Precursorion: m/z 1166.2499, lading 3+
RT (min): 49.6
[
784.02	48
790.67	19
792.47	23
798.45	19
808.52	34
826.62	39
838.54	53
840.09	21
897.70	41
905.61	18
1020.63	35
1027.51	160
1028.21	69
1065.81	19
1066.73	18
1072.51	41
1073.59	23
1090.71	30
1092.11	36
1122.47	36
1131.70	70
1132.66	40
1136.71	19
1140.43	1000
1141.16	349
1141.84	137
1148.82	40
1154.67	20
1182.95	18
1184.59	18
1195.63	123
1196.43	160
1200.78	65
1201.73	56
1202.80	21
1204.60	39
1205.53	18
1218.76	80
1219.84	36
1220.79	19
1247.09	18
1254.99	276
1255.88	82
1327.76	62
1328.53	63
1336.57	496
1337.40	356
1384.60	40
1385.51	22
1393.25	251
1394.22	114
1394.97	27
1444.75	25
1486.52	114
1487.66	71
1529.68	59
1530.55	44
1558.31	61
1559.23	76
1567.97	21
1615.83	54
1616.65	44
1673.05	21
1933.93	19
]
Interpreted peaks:
y7 838.54
y15++ 840.09
y18++ 1027.51
y20++ 1140.43
y22++ 1254.99
y23++ 1336.57
b10 1090.71
b11 1218.76
b13 1444.75
b8-H2O 808.52
b10-H2O 1072.51
b10-H2O M+1 1073.59
b11 M+1 1219.84
Assignment: GPIDGSWIYTQPEPYNINGETVQVYKTGITR, probability 0.90
Mods: none
Theoretical neutral mass: 3495.7310 Da
Error: -0.9 ppm
Matched intensity: 41%
Bond coverage: 7 of 30
Source protein: Uncharacterized protein YtzB (ytzB, O32065)
Protein positions: 46-76
Measured neutral mass: 3495.728 Da

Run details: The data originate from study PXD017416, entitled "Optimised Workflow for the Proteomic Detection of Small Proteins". The sample comes from Bacillus subtilis subsp. subtilis str. 168. Enzyme: trypsin. Fragmentation used: CID. The fragment scans are low resolution (about ±0.5 m/z).